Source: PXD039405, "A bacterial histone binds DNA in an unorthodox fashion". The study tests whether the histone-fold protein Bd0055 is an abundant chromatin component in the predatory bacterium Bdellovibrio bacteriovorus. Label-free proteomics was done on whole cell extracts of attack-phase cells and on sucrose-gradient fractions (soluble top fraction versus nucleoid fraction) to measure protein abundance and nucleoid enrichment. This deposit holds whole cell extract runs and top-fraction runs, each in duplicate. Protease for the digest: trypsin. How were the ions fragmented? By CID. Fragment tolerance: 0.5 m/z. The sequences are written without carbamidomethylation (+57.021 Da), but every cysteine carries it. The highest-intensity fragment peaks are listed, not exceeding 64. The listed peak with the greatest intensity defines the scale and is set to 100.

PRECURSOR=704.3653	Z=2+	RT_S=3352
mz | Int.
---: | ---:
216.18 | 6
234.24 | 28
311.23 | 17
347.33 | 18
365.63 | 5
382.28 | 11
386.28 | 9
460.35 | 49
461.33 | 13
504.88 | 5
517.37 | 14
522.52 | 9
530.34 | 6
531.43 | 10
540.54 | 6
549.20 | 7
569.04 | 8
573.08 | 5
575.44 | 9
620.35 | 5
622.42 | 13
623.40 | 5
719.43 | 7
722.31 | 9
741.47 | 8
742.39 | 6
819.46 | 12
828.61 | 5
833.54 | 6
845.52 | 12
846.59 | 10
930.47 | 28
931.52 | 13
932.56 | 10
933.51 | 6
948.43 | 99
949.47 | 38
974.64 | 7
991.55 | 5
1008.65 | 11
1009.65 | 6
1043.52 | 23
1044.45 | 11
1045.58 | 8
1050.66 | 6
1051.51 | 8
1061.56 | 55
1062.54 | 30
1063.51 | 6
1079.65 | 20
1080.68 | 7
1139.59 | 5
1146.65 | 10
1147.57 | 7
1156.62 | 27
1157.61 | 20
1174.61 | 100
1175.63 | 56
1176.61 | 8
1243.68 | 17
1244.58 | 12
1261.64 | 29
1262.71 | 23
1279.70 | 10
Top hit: EAQAYRNDLLSK
Conf.: 0.99
Could also be: none close
Precursor mass error: +0.5 ppm
Matched intensity: 77%
Cleavages seen: 9 of 11
Protein: A rare lipoprotein A (rlpA, Q6MI39)
Order not shown by the fragments: E1-Q3
Ions assigned:
* 1174.61 = b10
* 948.43 = b8
* 1175.63 = b10 isotope
* 1061.56 = b9
* 460.35 = y4
* 949.47 = b8 isotope
* 1062.54 = b9 isotope
* 1261.64 = b11
* 234.24 = y2
* 930.47 = b8-H2O
* 1156.62 = b10-H2O
* 1262.71 = b11 isotope
* 1043.52 = b9-H2O
* 1079.65 = y9
* 347.33 = y3
* 1243.68 = b11-H2O
* 311.23 = b3-H2O
* 931.52 = b8-H2O isotope
* 461.33 = y4 isotope
* 845.52 = y7
* 1044.45 = b9-H2O isotope
* 382.28 = b4-H2O
* 1008.65 = y8
* 1146.65 = a10
* 531.43 = b9(2+) or y9-H2O(2+)
* 575.44 = y5
* 1080.68 = y9 isotope
* 719.43 = b6
* 216.18 = y2-H2O
* 540.54 = y9(2+)
* 833.54 = b7
* 1009.65 = y8 isotope
* 504.88 = y8(2+)
* 991.55 = y8-NH3
* 828.61 = y7-NH3